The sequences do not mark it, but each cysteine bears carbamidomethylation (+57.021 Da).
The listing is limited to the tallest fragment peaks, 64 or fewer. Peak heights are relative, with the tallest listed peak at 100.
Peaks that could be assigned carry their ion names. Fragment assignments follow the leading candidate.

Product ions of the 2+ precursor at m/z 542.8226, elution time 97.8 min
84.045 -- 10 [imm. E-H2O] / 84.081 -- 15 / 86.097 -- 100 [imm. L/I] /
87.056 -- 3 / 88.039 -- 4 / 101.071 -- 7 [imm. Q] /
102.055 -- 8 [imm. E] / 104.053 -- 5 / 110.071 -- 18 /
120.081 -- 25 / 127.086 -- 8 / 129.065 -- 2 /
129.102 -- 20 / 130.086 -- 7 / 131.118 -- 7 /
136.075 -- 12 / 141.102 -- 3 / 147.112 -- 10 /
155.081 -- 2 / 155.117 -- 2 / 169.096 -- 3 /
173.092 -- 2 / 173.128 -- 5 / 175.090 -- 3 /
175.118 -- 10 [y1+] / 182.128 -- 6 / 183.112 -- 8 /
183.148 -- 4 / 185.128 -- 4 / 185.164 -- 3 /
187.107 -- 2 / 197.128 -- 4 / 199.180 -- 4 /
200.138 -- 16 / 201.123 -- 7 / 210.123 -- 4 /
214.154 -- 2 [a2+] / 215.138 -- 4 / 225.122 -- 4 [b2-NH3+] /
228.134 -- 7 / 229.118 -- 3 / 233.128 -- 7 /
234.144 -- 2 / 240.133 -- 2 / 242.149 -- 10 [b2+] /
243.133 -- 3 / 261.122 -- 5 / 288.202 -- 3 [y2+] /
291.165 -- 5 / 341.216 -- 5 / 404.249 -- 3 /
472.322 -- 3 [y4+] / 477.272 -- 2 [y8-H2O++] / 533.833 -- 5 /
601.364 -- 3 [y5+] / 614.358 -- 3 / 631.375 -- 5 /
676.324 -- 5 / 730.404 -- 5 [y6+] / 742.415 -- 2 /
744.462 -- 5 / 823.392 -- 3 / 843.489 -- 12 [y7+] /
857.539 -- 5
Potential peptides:
- LQLEEALLR, probability 99%
Precursor error: +1.7 ppm | Backbone bonds with an ion: 6 of 8 | Protein: Dedicator of cytokinesis 8 (DOCK8, A0A671TUV6) | Residues: 1323-1331 | Protein's organism: Sparus aurata | Precursor neutral mass: 1083.631 Da

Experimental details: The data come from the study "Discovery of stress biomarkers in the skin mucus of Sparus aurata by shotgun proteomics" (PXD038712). The sample was taken from Sparus aurata. Experimental condition: material: skin mucus; treatment: hypoxia. Proteolysis was carried out with trypsin. Instrument used: Q Exactive.